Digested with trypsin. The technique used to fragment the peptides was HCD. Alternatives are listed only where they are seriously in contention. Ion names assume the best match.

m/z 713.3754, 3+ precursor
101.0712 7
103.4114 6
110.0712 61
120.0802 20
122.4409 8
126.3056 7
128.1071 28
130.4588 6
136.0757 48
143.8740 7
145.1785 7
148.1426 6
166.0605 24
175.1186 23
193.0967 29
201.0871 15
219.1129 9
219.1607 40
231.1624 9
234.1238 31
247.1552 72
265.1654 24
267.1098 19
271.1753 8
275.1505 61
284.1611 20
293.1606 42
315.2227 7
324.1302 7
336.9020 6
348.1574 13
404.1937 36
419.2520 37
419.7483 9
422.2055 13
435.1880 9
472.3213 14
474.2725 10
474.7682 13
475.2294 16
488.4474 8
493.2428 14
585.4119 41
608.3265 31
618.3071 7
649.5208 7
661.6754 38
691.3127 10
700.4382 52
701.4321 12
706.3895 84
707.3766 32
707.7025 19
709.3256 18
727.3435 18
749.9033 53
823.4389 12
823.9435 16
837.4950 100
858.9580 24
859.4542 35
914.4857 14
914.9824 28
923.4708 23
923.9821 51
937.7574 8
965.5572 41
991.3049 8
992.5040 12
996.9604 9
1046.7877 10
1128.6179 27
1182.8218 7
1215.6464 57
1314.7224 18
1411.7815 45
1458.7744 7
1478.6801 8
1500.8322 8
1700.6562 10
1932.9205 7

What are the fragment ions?
175.1186: y1, 472.3213: y4, 585.4119: y5, 700.4382: y6, 837.4950: y7, 419.2520: y7++, 965.5572: y8, 1128.6179: y9, 1215.6464: y10, 608.3265: y10++, 1314.7224: y11, 1411.7815: y12, 706.3895: y12++, 749.9033: y13++, 823.4389: y14++, 858.9580: y15++, 661.6754: y17+++, 293.1606: b2, 422.2055: b3, 493.2428: b4, 727.3435: b6, 923.4708: b8, 271.1753: y2-NH3, 474.2725: y8-H2O++, 474.7682: y8-NH3++, 914.4857: y16-H2O++, 914.9824: y16-NH3++, 275.1505: b2-H2O, 404.1937: b3-H2O, 475.2294: b4-H2O, 709.3256: b6-H2O, 128.1071: a1, 265.1654: a2, 707.3766: p-H2O+++, 707.7025: p-NH3+++, 201.0871: int. EA, 219.1129: int. AF, 267.1098: int. HE, 284.1611: int. SPV, 348.1574: int. EAF, 435.1880: int. EAFS, 101.0712: imm Q, 110.0712: imm H, 120.0802: imm F, 136.0757: imm Y, 823.9435: y14++ 13C, 859.4542: y15++ 13C

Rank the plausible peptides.
  (ac)-LHEAFSPVSYQHDLALLR (99%)